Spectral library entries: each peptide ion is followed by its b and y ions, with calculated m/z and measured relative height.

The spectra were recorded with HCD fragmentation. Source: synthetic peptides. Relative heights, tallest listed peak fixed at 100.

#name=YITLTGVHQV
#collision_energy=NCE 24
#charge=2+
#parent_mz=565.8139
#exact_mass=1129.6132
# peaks
118.086 = 2 y1,
277.155 = 35 b2,
378.202 = 14 b3,
383.204 = 9 y3,
427.740 = 5 y8^2,
491.286 = 2 b4,
507.274 = 2 b9^2,
539.294 = 19 y5,
592.334 = 2 b5,
640.341 = 27 y6,
753.425 = 22 y7,
854.473 = 100 y8,
967.557 = 4 y9

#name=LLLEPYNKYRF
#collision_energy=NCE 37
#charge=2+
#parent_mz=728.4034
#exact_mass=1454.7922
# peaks
166.086 = 22 y1,
227.175 = 63 b2,
322.187 = 8 y2,
340.259 = 7 b3,
485.251 = 9 y3,
494.256 = 14 y7^2,
613.346 = 7 y4,
727.389 = 14 y5,
890.452 = 15 y6,
987.505 = 100 y7,
1116.547 = 25 y8,
1229.631 = 20 y9

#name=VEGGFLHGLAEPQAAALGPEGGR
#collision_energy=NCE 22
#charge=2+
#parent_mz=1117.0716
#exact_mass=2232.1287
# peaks
175.119 = 5 y1,
232.140 = 2 y2,
289.162 = 19 y3,
490.230 = 4 b5,
515.257 = 14 y5,
572.279 = 46 y6,
603.314 = 9 b6,
685.363 = 17 y7,
740.373 = 63 b7,
756.400 = 18 y8,
797.394 = 18 b8,
815.918 = 50 y17^2,
827.437 = 11 y9,
872.460 = 15 y18^2,
898.474 = 8 y10,
910.478 = 41 b9,
945.995 = 4 y19^2,
974.505 = 6 y20^2,
981.515 = 33 b10,
1003.016 = 48 y21^2,
1067.537 = 5 y22^2,
1110.558 = 90 b11,
1123.585 = 100 y12,
1252.628 = 27 y13,
1323.665 = 31 y14,
1335.669 = 4 b13,
1406.706 = 6 b14,
1436.749 = 8 y15,
1493.771 = 37 y16,
1548.781 = 6 b16,
1630.830 = 10 y17,
1661.865 = 11 b17,
1944.981 = 4 b20

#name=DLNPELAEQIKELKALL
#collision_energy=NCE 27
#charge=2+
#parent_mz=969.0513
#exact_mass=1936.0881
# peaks
132.102 = 20 y1,
229.118 = 37 b2,
245.186 = 33 y2,
343.161 = 25 b3,
444.318 = 25 y4,
569.257 = 15 b5,
682.341 = 22 b6,
797.974 = 100 y14^2,
846.962 = 67 b15^2,
854.996 = 18 y15^2,
903.504 = 87 b16^2

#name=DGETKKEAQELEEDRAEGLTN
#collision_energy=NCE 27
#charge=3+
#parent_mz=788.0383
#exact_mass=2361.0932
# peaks
133.061 = 18 y1,
173.056 = 1 b2,
234.108 = 24 y2,
302.098 = 2 b3,
347.193 = 1 y3,
403.146 = 2 b4,
404.214 = 1 y4,
430.211 = 1 b8^2,
494.241 = 2 b9^2,
533.257 = 1 y5,
558.762 = 5 b10^2,
615.304 = 7 b11^2,
659.336 = 2 b6,
679.825 = 5 b12^2,
744.347 = 27 b13^2,
760.395 = 2 y7,
788.378 = 100 b7,
801.860 = 2 b14^2,
859.416 = 2 b8,
875.422 = 3 y8,
879.911 = 3 b15^2,
915.429 = 4 b16^2,
916.437 = 1 y16^2,
979.951 = 13 b17^2,
1004.464 = 4 y9,
1008.461 = 17 b18^2,
1031.008 = 1 y18^2,
1065.003 = 41 b19^2,
1115.527 = 18 b20^2,
1116.517 = 8 b10,
1133.507 = 6 y10,
1246.591 = 2 y11

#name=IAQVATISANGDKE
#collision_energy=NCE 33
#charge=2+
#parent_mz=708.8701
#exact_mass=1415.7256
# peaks
148.060 = 30 y1,
185.128 = 32 b2,
276.155 = 18 y2,
313.187 = 95 b3,
448.204 = 10 y4,
562.247 = 30 y5,
633.284 = 25 y6,
720.316 = 63 y7,
833.400 = 29 y8,
934.448 = 55 y9,
1005.485 = 100 y10,
1104.553 = 41 y11,
1232.612 = 9 y12,
1303.649 = 12 y13